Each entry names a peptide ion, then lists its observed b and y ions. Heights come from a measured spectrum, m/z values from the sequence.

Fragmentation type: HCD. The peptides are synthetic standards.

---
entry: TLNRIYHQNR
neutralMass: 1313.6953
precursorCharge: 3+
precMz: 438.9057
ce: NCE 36
ions:
  - x: 175.1190
    abundance: 55
    annotation: "y1"
  - x: 215.1390
    abundance: 17
    annotation: "b2"
  - x: 243.1452
    abundance: 10
    annotation: "b4(2+)"
  - x: 277.6433
    abundance: 20
    annotation: "y4(2+)"
  - x: 289.1619
    abundance: 20
    annotation: "y2"
  - x: 359.1750
    abundance: 4
    annotation: "y5(2+)"
  - x: 415.7170
    abundance: 3
    annotation: "y6(2+)"
  - x: 417.2205
    abundance: 77
    annotation: "y3"
  - x: 449.7483
    abundance: 2
    annotation: "b7(2+)"
  - x: 485.2831
    abundance: 48
    annotation: "b4"
  - x: 493.7676
    abundance: 9
    annotation: "y7(2+)"
  - x: 550.7891
    abundance: 100
    annotation: "y8(2+)"
  - x: 554.2794
    abundance: 65
    annotation: "y4"
  - x: 598.3671
    abundance: 19
    annotation: "b5"
  - x: 607.3311
    abundance: 63
    annotation: "y9(2+)"
  - x: 717.3427
    abundance: 37
    annotation: "y5"
  - x: 761.4304
    abundance: 25
    annotation: "b6"
  - x: 830.4268
    abundance: 30
    annotation: "y6"
  - x: 898.4894
    abundance: 3
    annotation: "b7"

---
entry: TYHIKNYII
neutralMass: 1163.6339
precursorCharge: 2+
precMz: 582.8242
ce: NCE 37
ions:
  - x: 132.1019
    abundance: 18
    annotation: "y1"
  - x: 245.1860
    abundance: 10
    annotation: "y2"
  - x: 265.1183
    abundance: 12
    annotation: "b2"
  - x: 379.2032
    abundance: 6
    annotation: "b6(2+)"
  - x: 402.1772
    abundance: 100
    annotation: "b3"
  - x: 460.7349
    abundance: 8
    annotation: "b7(2+)"
  - x: 515.2612
    abundance: 24
    annotation: "b4"
  - x: 643.3562
    abundance: 6
    annotation: "b5"
  - x: 650.3872
    abundance: 6
    annotation: "y5"
  - x: 757.3992
    abundance: 16
    annotation: "b6"
  - x: 920.4625
    abundance: 22
    annotation: "b7"

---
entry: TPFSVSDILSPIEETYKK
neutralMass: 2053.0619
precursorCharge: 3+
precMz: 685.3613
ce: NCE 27
ions:
  - x: 147.1128
    abundance: 8
    annotation: "y1"
  - x: 199.1077
    abundance: 13
    annotation: "b2"
  - x: 275.2078
    abundance: 3
    annotation: "y2"
  - x: 346.1761
    abundance: 8
    annotation: "b3"
  - x: 433.2082
    abundance: 5
    annotation: "b4"
  - x: 438.2711
    abundance: 3
    annotation: "y3"
  - x: 455.7477
    abundance: 2
    annotation: "y7(2+)"
  - x: 504.2740
    abundance: 100
    annotation: "y8(2+)"
  - x: 532.2766
    abundance: 5
    annotation: "b5"
  - x: 539.3188
    abundance: 5
    annotation: "y4"
  - x: 547.7900
    abundance: 48
    annotation: "y9(2+)"
  - x: 604.3321
    abundance: 9
    annotation: "y10(2+)"
  - x: 660.8741
    abundance: 3
    annotation: "y11(2+)"
  - x: 668.3614
    abundance: 9
    annotation: "y5"
  - x: 718.3876
    abundance: 2
    annotation: "y12(2+)"
  - x: 734.3356
    abundance: 33
    annotation: "b7"
  - x: 761.9036
    abundance: 20
    annotation: "y13(2+)"
  - x: 797.4039
    abundance: 22
    annotation: "y6"
  - x: 811.4378
    abundance: 12
    annotation: "y14(2+)"
  - x: 847.4196
    abundance: 54
    annotation: "b8"
  - x: 854.9538
    abundance: 20
    annotation: "y15(2+)"
  - x: 910.4880
    abundance: 10
    annotation: "y7"
  - x: 928.4880
    abundance: 25
    annotation: "y16(2+)"
  - x: 960.5037
    abundance: 12
    annotation: "b9"
  - x: 977.0144
    abundance: 3
    annotation: "y17(2+)"
  - x: 1007.5408
    abundance: 65
    annotation: "y8"
  - x: 1047.5356
    abundance: 5
    annotation: "b10"
  - x: 1094.5729
    abundance: 35
    annotation: "y9"
  - x: 1207.6569
    abundance: 5
    annotation: "y10"

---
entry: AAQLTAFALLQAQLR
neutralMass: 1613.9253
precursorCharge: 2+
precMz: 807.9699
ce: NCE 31
ions:
  - x: 143.0815
    abundance: 8
    annotation: "b2"
  - x: 175.1190
    abundance: 24
    annotation: "y1"
  - x: 271.1401
    abundance: 56
    annotation: "b3"
  - x: 288.2030
    abundance: 10
    annotation: "y2"
  - x: 384.2242
    abundance: 9
    annotation: "b4"
  - x: 416.2616
    abundance: 10
    annotation: "y3"
  - x: 485.2718
    abundance: 17
    annotation: "b5"
  - x: 487.2987
    abundance: 23
    annotation: "y4"
  - x: 556.3090
    abundance: 8
    annotation: "b6"
  - x: 615.3573
    abundance: 43
    annotation: "y5"
  - x: 728.4413
    abundance: 35
    annotation: "y6"
  - x: 841.5254
    abundance: 49
    annotation: "y7"
  - x: 912.5625
    abundance: 73
    annotation: "y8"
  - x: 1059.6310
    abundance: 100
    annotation: "y9"
  - x: 1130.6681
    abundance: 70
    annotation: "y10"
  - x: 1231.7157
    abundance: 83
    annotation: "y11"
  - x: 1344.7998
    abundance: 26
    annotation: "y12"

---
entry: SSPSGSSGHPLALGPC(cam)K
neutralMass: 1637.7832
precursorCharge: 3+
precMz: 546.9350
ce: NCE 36
ions:
  - x: 147.1128
    abundance: 14
    annotation: "y1"
  - x: 175.0713
    abundance: 23
    annotation: "b2"
  - x: 307.1435
    abundance: 13
    annotation: "y2"
  - x: 404.1962
    abundance: 36
    annotation: "y3"
  - x: 416.1776
    abundance: 1
    annotation: "b5"
  - x: 428.2415
    abundance: 19
    annotation: "y8(2+)"
  - x: 461.2177
    abundance: 57
    annotation: "y4"
  - x: 496.7709
    abundance: 5
    annotation: "y9(2+)"
  - x: 525.2817
    abundance: 2
    annotation: "y10(2+)"
  - x: 568.7977
    abundance: 6
    annotation: "y11(2+)"
  - x: 574.3018
    abundance: 30
    annotation: "y5"
  - x: 612.3137
    abundance: 7
    annotation: "y12(2+)"
  - x: 640.8244
    abundance: 24
    annotation: "y13(2+)"
  - x: 645.3389
    abundance: 48
    annotation: "y6"
  - x: 666.8307
    abundance: 1
    annotation: "b15(2+)"
  - x: 684.3405
    abundance: 57
    annotation: "y14(2+)"
  - x: 732.8668
    abundance: 9
    annotation: "y15(2+)"
  - x: 758.4229
    abundance: 18
    annotation: "y7"
  - x: 776.3828
    abundance: 1
    annotation: "y16(2+)"
  - x: 855.4757
    abundance: 100
    annotation: "y8"
  - x: 992.5346
    abundance: 3
    annotation: "y9"
  - x: 1049.5560
    abundance: 4
    annotation: "y10"
  - x: 1136.5881
    abundance: 3
    annotation: "y11"
  - x: 1223.6201
    abundance: 1
    annotation: "y12"
  - x: 1280.6416
    abundance: 2
    annotation: "y13"
  - x: 1367.6736
    abundance: 2
    annotation: "y14"

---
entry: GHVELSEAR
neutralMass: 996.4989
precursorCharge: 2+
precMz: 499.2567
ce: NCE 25
ions:
  - x: 175.1190
    abundance: 3
    annotation: "y1"
  - x: 195.0876
    abundance: 100
    annotation: "b2"
  - x: 246.1561
    abundance: 8
    annotation: "y2"
  - x: 294.1561
    abundance: 46
    annotation: "b3"
  - x: 375.1987
    abundance: 3
    annotation: "y3"
  - x: 402.2165
    abundance: 1
    annotation: "y7(2+)"
  - x: 423.1987
    abundance: 14
    annotation: "b4"
  - x: 462.2307
    abundance: 18
    annotation: "y4"
  - x: 470.7460
    abundance: 13
    annotation: "y8(2+)"
  - x: 536.2827
    abundance: 8
    annotation: "b5"
  - x: 575.3148
    abundance: 21
    annotation: "y5"
  - x: 623.3148
    abundance: 2
    annotation: "b6"
  - x: 704.3574
    abundance: 69
    annotation: "y6"
  - x: 752.3574
    abundance: 2
    annotation: "b7"
  - x: 803.4258
    abundance: 88
    annotation: "y7"
  - x: 823.3945
    abundance: 2
    annotation: "b8"

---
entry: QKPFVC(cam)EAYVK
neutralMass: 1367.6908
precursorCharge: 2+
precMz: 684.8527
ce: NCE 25
ions:
  - x: 147.1128
    abundance: 4
    annotation: "y1"
  - x: 246.1812
    abundance: 2
    annotation: "y2"
  - x: 257.1608
    abundance: 3
    annotation: "b2"
  - x: 409.2445
    abundance: 2
    annotation: "y3"
  - x: 480.2816
    abundance: 2
    annotation: "y4"
  - x: 480.7340
    abundance: 1
    annotation: "b8(2+)"
  - x: 556.7759
    abundance: 28
    annotation: "y9(2+)"
  - x: 609.3243
    abundance: 1
    annotation: "y5"
  - x: 611.7999
    abundance: 1
    annotation: "b10(2+)"
  - x: 620.8234
    abundance: 4
    annotation: "y10(2+)"
  - x: 769.3549
    abundance: 9
    annotation: "y6"
  - x: 868.4233
    abundance: 6
    annotation: "y7"
  - x: 1015.4918
    abundance: 3
    annotation: "y8"
  - x: 1112.5444
    abundance: 100
    annotation: "y9"
  - x: 1123.5240
    abundance: 1
    annotation: "b9"
  - x: 1222.5925
    abundance: 2
    annotation: "b10"